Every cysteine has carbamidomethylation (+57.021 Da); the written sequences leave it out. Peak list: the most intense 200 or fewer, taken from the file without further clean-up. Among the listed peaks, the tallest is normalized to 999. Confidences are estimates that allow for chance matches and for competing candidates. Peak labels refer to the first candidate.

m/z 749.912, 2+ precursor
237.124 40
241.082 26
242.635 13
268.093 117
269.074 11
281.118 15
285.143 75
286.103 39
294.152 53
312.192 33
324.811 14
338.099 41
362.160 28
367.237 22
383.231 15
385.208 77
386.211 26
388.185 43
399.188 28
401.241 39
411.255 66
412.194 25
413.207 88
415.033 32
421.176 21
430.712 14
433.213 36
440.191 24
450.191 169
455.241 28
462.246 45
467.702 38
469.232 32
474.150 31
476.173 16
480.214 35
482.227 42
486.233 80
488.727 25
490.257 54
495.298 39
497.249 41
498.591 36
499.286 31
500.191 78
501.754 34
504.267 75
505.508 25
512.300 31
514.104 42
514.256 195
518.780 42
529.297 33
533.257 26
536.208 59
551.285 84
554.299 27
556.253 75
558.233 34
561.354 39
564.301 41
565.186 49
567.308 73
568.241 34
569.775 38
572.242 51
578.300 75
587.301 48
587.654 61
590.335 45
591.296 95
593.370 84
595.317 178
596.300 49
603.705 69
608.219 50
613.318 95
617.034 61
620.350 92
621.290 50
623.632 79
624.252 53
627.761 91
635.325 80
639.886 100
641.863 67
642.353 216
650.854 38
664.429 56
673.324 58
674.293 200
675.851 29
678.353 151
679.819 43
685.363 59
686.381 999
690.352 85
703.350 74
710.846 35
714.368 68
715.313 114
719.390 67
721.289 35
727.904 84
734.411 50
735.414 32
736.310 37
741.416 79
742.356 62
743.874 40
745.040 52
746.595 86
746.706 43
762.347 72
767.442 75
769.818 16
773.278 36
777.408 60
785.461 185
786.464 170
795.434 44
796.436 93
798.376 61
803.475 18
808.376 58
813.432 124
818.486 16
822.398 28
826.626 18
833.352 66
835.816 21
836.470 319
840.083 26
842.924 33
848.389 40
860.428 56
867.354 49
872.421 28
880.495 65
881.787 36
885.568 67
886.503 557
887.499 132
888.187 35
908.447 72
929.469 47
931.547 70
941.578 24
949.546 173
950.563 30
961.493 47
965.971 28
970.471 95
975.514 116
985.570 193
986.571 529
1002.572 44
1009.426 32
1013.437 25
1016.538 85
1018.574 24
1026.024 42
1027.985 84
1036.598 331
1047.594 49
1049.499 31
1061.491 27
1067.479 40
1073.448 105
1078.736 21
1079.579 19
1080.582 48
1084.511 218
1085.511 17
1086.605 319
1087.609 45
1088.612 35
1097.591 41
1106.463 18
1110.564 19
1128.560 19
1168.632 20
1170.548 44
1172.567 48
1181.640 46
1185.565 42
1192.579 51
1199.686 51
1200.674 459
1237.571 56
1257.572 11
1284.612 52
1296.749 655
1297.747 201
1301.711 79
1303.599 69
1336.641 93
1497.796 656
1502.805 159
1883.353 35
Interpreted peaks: 490.257 -> y4, 686.381 -> y6 +PV, 785.461 -> y7 +V, 886.503 -> y8 +T, 985.570 -> y9 +V, 1086.605 -> y10 +T, 1199.686 -> y11 +I, 1296.749 -> y12 +P, 413.207 -> b4, 514.256 -> b5 +T, 613.318 -> b6 +V, 714.368 -> b7 +T, 813.432 -> b8 +V, 767.442 -> y7-H2O, 639.886 -> y12-H2O(2+), 595.317 -> b6-H2O, 795.434 -> b8-H2O, 385.208 -> a4, 312.192 -> int. PIT, 401.241 -> int. TVTV, 386.211 -> a4 M+1, 786.464 -> y7 M+1, 887.499 -> y8 M+1, 1087.609 -> y10 M+1, 1088.612 -> y10 M+2, 1297.747 -> y12 M+1
Likeliest peptide: SDPITVTVPVEVSR
How sure: confident
Bonds covered: 8 of 13 | Protein: Clusterin (CLU, P10909) | Position in protein: 412-425 | Taxon: Homo sapiens | Observed mass: 1497.809 Da | Cleavage: one end was not made by the enzyme

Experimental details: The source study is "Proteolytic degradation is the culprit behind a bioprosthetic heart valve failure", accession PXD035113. The sample comes from Homo sapiens. Proteolysis was carried out with trypsin. Which instrument? maXis.